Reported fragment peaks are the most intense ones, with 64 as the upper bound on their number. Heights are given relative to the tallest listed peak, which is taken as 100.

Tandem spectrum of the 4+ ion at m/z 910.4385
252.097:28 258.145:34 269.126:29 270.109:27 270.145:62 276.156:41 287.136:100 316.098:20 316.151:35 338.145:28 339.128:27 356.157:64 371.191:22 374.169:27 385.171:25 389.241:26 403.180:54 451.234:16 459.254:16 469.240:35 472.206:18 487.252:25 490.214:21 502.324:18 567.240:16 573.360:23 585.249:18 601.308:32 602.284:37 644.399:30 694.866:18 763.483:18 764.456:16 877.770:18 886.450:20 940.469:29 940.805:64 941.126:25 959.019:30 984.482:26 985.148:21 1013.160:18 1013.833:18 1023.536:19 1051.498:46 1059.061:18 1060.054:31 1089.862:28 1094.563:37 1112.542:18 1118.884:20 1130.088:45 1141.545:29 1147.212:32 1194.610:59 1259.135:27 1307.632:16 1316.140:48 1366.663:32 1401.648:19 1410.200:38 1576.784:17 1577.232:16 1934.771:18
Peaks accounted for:
258.145 → y2-H2O+
269.126 → b3-H2O+
270.109 → b3-NH3+
276.156 → y2+
287.136 → b3+
316.151 → internal SLD
356.157 → b4-H2O+
371.191 → internal EAVA
374.169 → b4+
389.241 → y3+
459.254 → a5+
469.240 → b5-H2O+
487.252 → b5+
502.324 → y4+
573.360 → y5+
585.249 → b6-NH3+
602.284 → b6+
644.399 → y6+
694.866 → y12++
877.770 → y24+++
940.469 → y26+++
940.805 → y26+++ isotope
959.019 → y17++
1013.160 → y28+++
1023.536 → y18++
1051.498 → y29+++
1059.061 → y19++
1094.563 → y20++
1130.088 → y21++
1147.212 → y32+++
1194.610 → y22++
1259.135 → y23++
1307.632 → y24-NH3++
1316.140 → y24++
1366.663 → y25++
1410.200 → y26++
First choice: AQSSLDSMSTNEEAAAETKAVEERC(cam)EAVAALLEK
ID confidence: very strong
Formula: C148H248N42O60S2
Theoretical neutral mass: 3637.7087 Da
Backbone bonds with an ion: 21 of 33
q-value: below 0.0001
From protein: Uncharacterized protein (LtaPh_2822600, A0A640KM97)
Residues: 110-143
Protein's organism: Leishmania tarentolae
Precursor neutral mass: 3637.725 Da

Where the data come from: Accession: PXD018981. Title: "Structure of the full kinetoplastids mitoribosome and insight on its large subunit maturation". Species listed for the study: Leishmania tarentolae and Trypanosoma cruzi cruzi. The peptides come from proteins digested with trypsin. MS used: Q Exactive.